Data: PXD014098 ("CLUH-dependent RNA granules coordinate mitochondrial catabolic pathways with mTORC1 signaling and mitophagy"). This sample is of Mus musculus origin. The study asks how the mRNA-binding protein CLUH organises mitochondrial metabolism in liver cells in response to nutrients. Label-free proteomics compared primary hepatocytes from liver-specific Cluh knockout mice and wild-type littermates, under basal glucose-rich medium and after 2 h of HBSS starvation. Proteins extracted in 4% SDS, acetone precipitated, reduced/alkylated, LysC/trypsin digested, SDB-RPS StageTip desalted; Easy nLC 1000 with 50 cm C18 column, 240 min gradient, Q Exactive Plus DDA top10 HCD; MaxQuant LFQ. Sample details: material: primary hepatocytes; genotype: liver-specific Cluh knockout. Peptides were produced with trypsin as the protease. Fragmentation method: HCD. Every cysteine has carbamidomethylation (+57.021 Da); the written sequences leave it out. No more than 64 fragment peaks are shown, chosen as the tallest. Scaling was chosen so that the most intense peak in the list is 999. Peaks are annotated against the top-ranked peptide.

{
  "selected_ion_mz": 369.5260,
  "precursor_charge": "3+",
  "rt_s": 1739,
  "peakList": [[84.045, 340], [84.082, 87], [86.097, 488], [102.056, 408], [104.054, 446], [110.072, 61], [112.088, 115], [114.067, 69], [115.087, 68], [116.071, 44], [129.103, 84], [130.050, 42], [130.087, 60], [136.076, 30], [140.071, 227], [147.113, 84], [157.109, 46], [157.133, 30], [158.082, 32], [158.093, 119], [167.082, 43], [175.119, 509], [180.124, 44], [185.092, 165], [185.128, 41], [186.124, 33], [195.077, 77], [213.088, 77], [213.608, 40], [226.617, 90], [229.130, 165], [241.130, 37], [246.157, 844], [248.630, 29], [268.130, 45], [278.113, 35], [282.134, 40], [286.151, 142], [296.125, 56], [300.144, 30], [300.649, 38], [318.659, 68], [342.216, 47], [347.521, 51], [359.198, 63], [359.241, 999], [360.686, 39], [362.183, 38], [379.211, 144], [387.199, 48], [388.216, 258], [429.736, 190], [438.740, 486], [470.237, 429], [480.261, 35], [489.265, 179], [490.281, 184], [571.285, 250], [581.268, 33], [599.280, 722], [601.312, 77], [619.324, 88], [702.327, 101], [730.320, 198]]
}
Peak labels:
  175.119 y1
  246.157 y2
  359.241 y3
  180.124 y3 2+
  490.281 y4
  619.324 y5
  388.216 y6 2+
  438.740 y7 2+
  489.265 y8 2+
  157.109 y1-H2O
  158.093 y1-NH3
  229.130 y2-NH3
  342.216 y3-NH3
  601.312 y5-H2O
  379.211 y6-H2O 2+
  429.736 y7-H2O 2+
  480.261 y8-H2O 2+
  213.088 b2-H2O
  470.237 b4-H2O
  599.280 b5-H2O
  300.144 b5-H2O 2+
  730.320 b6-H2O
  102.056 a1
  157.133 int IA-CO
  185.128 int IA
  286.151 int RE
  387.199 int TRE
  84.045 Imm-E-H2O
  86.097 Imm-L/I
  104.054 Imm-M
  112.088 Imm-R-NH3
Assignment: ETTREMIAR (prob. 99%)
PTMs: none
Chemical formula: C44H79N15O16S
Explained intensity: 78%
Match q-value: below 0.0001
Source protein: Mitochondrial carrier homolog 2 (Mtch2, Q791V5)
Protein positions: 123-131
Residues the ladder does not order: none